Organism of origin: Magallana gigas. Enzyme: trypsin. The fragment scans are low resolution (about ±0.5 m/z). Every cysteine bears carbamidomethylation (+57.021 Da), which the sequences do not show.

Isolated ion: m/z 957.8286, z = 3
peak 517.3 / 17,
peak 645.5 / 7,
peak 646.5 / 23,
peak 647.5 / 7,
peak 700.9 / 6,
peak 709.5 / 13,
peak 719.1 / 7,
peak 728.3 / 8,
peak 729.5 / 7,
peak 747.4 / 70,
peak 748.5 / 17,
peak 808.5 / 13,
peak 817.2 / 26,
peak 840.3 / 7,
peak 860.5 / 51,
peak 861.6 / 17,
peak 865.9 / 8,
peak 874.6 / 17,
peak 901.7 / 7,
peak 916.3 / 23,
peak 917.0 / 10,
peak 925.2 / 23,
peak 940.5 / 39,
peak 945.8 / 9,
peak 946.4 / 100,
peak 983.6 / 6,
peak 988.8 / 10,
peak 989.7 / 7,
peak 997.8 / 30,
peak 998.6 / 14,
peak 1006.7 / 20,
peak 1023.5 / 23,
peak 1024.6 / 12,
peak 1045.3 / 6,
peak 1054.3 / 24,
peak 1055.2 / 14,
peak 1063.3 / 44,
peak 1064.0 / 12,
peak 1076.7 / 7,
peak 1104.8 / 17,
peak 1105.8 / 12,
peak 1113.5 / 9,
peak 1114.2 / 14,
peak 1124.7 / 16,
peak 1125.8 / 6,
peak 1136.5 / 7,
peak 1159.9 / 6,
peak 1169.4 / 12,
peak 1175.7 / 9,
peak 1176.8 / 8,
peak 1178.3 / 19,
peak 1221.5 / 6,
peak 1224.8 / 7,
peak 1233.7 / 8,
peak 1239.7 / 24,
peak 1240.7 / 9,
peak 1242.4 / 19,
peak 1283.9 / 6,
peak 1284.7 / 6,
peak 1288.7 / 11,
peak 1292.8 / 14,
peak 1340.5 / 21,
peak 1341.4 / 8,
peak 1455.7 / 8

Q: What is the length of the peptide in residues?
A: Residues: 24.

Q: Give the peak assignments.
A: y4 517.3, y5 646.5, y6 747.4, y7 860.5, y8 1023.5, y9 1124.7, y10 1239.7, b9 1076.7, b10 1175.7, b11 1288.7, b12(2+) 709.5, b14(2+) 817.2, b15(2+) 874.6, b16(2+) 925.2, b17(2+) 1006.7, b18(2+) 1063.3, b19(2+) 1113.5, b20(2+) 1178.3, b21(2+) 1242.4, b22(2+) 1292.8, b17-H2O(2+) 997.8, b19-H2O(2+) 1104.8, b15-NH3(2+) or b15-H2O(2+) 865.9, y5 13C 647.5, y6 13C 748.5, y7 13C 861.6, y8 13C 1024.6, y9 13C 1125.8, b10 13C 1176.8, y10 13C 1240.7

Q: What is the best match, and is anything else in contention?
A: QNILLHLDEVLENTDTYITEQTLR
How sure: 0.99

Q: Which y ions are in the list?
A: y4, y5, y6, y7, y8, y9 and y10.

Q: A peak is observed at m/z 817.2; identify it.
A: The ion at m/z 817.2 is b14(2+), corresponding to the first 14 residues (QNILLHLDEVLENT), charge 2+.